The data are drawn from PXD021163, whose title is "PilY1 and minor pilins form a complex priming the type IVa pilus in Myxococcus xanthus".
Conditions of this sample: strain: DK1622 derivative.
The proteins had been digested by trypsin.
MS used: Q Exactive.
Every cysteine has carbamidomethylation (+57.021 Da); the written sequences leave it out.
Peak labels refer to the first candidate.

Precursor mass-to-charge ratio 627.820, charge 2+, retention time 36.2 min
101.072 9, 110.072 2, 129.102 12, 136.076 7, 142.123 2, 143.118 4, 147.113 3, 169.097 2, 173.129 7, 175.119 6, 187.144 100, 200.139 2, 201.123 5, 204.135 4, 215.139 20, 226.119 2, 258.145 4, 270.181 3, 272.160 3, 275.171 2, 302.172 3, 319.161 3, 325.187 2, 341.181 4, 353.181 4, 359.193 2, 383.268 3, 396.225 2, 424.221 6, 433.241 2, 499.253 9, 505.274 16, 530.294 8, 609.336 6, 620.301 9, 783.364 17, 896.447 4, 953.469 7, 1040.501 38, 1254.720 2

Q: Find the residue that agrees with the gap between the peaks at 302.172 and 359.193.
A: The residue mass of glycine (G) is 57.021, which matches the gap of 57.021.

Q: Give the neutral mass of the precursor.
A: 1253.625 Da, obtained as 2 × (m/z − 1.00728).

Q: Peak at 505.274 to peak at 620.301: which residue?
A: A residue mass of 115.027, that of aspartate (D), matches the observed gap of 115.027.

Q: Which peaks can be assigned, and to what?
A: 175.119 (y1 +R), 505.274 (y5), 620.301 (y6 +D), 783.364 (y7 +Y), 896.447 (y8 +L), 953.469 (y9 +G), 1040.501 (y10 +S), 215.139 (b2 +TI), 302.172 (b3 +S), 359.193 (b4 +G), 341.181 (b4-18), 187.144 (a2), 173.129 (internal IS-28), 201.123 (internal IS), 258.145 (internal ISG), 136.076 (immonium Y)

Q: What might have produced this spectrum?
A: TISGLYDGATTR, probability 99%

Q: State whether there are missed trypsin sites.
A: No missed sites.